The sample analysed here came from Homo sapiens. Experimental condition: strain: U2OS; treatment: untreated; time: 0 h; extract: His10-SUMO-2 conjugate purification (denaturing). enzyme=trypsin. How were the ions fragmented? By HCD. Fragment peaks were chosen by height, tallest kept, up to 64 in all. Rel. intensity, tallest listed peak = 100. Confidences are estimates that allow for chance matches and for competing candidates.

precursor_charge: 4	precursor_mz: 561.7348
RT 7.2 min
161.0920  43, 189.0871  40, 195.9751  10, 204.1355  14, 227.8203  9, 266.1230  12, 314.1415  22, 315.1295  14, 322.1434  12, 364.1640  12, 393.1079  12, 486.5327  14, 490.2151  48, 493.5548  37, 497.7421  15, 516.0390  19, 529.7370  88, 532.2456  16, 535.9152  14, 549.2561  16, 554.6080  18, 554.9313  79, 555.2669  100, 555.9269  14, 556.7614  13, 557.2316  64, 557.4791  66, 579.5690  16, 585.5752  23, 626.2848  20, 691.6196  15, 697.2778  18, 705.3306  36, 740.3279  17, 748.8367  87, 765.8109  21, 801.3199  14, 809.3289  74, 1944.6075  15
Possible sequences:
  HQSHHSSERPYMC[Carbamidomethyl]NEC[Carbamidomethyl]GK (probable)
Molecular formula: C89H134N32O31S3
Share of listed intensity explained: 32%
Backbone bonds with an ion: 6 of 17
Protein: Zinc finger protein 16 (ZNF16, P17020)
Residues: 283-300
Taxon: Homo sapiens
Residues whose order the peaks leave open: H1-Q2, S3-H4, S7-E15, G17-K18
Assignments:
161.0920  43 [?], 189.0871  40 [?], 195.9751  10 [?], 204.1355  14 [y2], 227.8203  9 [?], 266.1230  12 [b2], 314.1415  22 [b5(2+)], 315.1295  14 [?], 322.1434  12 [?], 364.1640  12 [y3], 393.1079  12 [?], 486.5327  14 [?], 490.2151  48 [b4], 493.5548  37 [?], 497.7421  15 [?], 516.0390  19 [?], 529.7370  88 [?], 532.2456  16 [?], 535.9152  14 [?], 549.2561  16 [?], 554.6080  18 [?], 554.9313  79 [?], 555.2669  100 [?], 555.9269  14 [?], 556.7614  13 [?], 557.2316  64 [prec-H2O(4+)], 557.4791  66 [prec-NH3(4+)], 579.5690  16 [?], 585.5752  23 [y14(3+)], 626.2848  20 [?], 691.6196  15 [?], 697.2778  18 [b6-NH3], 705.3306  36 [?], 740.3279  17 [?], 748.8367  87 [?], 765.8109  21 [y12(2+)], 801.3199  14 [?], 809.3289  74 [y13(2+)], 1944.6075  15 [?]